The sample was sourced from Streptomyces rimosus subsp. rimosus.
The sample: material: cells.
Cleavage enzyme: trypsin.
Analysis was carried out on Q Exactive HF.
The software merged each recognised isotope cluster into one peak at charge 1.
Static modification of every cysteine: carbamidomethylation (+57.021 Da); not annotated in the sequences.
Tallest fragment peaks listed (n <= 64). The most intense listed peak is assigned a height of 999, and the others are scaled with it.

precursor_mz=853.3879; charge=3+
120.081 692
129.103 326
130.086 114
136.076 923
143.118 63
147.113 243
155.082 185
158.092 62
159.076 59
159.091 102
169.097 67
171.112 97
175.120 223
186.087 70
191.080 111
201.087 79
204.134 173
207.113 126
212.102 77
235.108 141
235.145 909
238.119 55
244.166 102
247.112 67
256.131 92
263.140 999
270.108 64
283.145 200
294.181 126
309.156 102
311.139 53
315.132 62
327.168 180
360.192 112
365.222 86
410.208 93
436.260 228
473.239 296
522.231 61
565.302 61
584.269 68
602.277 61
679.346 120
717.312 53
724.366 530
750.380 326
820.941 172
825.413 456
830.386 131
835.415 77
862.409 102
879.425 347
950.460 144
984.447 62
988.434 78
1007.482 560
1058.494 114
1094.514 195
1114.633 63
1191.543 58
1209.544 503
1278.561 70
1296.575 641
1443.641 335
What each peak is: 147.113 y(1) +K; 204.134 y(2) +G; 473.239 y(5) +PGD; 602.277 y(6) +E; 717.312 y(7) +D; 830.386 y(8) +I; 159.076 b(2) +GT; 256.131 b(3) +P; 129.103 y(1)-H2O; 130.086 y(1)-NH3; 584.269 y(6)-H2O; 1191.543 y(23)-H2O++; 238.119 b(3)-H2O; 136.076 immonium Y
Plausible peptides: {"GTPGTAVAEDGTELHYEIDEPGDGK": 0.90}
Modified residues: none; Matched intensity: 20%; Bonds covered: 8 of 24; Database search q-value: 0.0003; Source protein: Arylesterase (SRIMR7_22530, A0ABY3Z5Z4); Position in protein: 84-108; Organism: Streptomyces rimosus; Neutral mass: 2557.142 Da; Residues the ladder does not order: G1-T2, G4-E17, P21-D23